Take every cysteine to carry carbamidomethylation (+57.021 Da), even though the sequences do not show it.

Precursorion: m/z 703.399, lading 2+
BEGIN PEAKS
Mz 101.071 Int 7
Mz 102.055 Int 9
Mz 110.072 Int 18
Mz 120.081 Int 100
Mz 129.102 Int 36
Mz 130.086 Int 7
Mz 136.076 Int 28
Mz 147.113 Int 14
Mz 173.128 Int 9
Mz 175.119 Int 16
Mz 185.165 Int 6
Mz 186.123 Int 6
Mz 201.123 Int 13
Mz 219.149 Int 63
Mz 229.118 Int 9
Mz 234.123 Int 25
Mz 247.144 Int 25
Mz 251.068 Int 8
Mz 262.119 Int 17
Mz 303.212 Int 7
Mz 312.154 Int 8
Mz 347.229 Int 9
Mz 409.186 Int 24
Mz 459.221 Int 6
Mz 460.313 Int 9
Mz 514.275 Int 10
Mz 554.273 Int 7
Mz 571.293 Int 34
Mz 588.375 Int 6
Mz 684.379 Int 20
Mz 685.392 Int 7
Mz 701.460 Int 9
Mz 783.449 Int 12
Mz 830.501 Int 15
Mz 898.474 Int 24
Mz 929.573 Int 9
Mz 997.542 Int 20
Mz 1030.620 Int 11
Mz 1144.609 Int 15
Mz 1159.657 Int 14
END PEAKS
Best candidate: FVETVELQISLK (prob. 0.99)
Monoisotopic mass: 1404.7864 Da
Explained intensity: 55%
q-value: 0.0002
Observed mass: 1404.783 Da
Stretches of unproven order: F1-V2, S10-L11
Interpreted peaks:
120.081: Imm-F
219.149: a2
129.102: y1-H2O
247.144: b2
830.501: y7
1159.657: y10
147.113: y1
201.123: int(TV)
1030.620: y9
173.128: int(TV-CO)
347.229: y3
929.573: y8
701.460: y6
229.118: int(VE)
102.055: Imm-E
460.313: y4
101.071: Imm-Q
130.086: y1-NH3
459.221: b4-H2O
588.375: y5
Apparently also in the isolation window: NFFVDVLGPNQR [z=2] - y1 175.119, b2 262.119, b3 409.186, y4 514.275, y5 571.293, y6 684.379, y7 783.449, y8 898.474, y9 997.542, y10 1144.609

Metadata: Organism of origin: Pocillopora acuta. Sample conditions: material: whole larvae (pool of 10); time: planula larva. Cleaved with trypsin. MS instrument: Q Exactive HF | fragmentation: HCD.